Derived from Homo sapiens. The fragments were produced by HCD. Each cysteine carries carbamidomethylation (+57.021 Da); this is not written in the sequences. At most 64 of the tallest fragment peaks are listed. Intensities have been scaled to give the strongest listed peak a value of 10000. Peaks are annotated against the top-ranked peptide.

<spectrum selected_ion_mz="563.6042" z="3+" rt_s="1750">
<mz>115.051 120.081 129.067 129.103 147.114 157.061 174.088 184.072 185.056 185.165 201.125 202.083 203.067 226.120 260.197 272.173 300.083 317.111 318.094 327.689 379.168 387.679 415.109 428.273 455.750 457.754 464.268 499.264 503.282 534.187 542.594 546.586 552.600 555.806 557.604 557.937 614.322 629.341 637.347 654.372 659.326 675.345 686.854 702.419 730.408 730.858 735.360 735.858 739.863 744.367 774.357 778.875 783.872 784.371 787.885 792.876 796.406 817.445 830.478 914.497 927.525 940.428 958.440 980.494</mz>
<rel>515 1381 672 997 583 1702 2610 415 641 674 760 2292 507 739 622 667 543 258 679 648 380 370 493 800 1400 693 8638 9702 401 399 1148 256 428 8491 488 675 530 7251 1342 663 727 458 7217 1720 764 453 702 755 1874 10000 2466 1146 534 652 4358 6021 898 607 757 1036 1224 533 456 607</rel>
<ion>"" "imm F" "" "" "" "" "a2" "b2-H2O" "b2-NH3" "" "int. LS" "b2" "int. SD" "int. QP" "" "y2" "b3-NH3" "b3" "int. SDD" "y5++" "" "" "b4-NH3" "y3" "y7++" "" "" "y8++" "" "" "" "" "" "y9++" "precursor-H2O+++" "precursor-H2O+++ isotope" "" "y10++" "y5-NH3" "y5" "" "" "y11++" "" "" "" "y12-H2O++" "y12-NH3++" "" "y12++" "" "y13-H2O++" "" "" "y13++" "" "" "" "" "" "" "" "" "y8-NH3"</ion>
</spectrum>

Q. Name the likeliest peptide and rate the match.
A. NSDDFLSQQPERPR
Confidence: almost certain